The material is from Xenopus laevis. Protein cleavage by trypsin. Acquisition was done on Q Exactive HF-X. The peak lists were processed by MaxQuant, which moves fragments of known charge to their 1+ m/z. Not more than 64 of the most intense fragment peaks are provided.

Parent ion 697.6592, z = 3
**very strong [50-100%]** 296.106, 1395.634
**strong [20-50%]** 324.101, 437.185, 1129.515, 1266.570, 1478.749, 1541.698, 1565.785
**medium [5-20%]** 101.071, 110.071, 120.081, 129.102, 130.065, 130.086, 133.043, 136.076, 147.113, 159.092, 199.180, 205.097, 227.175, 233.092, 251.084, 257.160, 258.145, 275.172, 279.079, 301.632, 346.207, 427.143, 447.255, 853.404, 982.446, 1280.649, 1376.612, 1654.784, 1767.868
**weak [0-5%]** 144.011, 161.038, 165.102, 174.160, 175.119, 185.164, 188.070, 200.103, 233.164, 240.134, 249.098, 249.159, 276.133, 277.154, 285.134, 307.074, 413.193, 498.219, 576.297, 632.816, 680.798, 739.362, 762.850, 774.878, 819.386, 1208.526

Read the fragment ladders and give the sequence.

The precursor has m/z 697.6592 and charge 3+, which gives a neutral mass of 2089.956 Da.

y-ion series, C-terminus onward, starting at 19.018 (water plus a proton):
y1 147.113: +128.095 = K
y2 275.172: +128.059 = Q
y3 346.207: +71.035 = A
y4 447.255: +101.048 = T
y5 576.297: +129.042 = E
y6 739.362: +163.065 = Y
y7 853.404: +114.042 = N
y8 982.446: +129.042 = E
y9 1129.515: +147.069 = F
y10 1266.570: +137.055 = H
y12 1541.698: +275.128 = a gap consistent with F + Q, or K + M(+15.99)
y13 1654.784: +113.086 = L/I
y14 1767.868: +113.084 = L/I
Difference between MH+ and the last y ion: 323.10 = a gap consistent with C(+57.02) + Y

The b-ion series, read from the N-terminus, with a start of 1.007 (one proton):
b2 324.101: +323.094 = a gap consistent with C(+57.02) + Y
b3 437.185: +113.084 = L/I

Sequence with mass gaps: <323.094>LL<275.128>HFENYETAQK. L is written for L/I.

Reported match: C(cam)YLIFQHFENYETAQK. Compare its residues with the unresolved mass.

323.094 = C(cam)Y (calculated 323.094)
275.128 = FQ (calculated 275.127)
Its calculated mass is 2089.957 Da, and the precursor gives 2089.956.

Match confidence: 99%
Assignments: Q immonium at 101.071 | H immonium at 110.071 | F immonium at 120.081 | y1-H2O at 129.102 | y1-NH3 at 130.086 | a1 at 133.043 | Y immonium at 136.076 | y1 at 147.113 | internal LI-CO at 199.180 | internal AQ at 200.103 | internal LI at 227.175 | internal YL-CO at 249.159 | y2-H2O at 257.160 | y2-NH3 at 258.145 | y2 at 275.172 | internal FQ at 276.133 | internal YL at 277.154 | internal HF at 285.134 | a2 at 296.106 | b2 at 324.101 | y3 at 346.207 | internal FQH at 413.193 | b3 at 437.185 | y4 at 447.255 | y5 at 576.297 | y6 at 739.362 | y13-NH3 2+ at 819.386 | y7 at 853.404 | y8 at 982.446 | y9 at 1129.515 | y10 at 1266.570 | y11-H2O at 1376.612 | y12 at 1541.698 | y13 at 1654.784 | y14 at 1767.868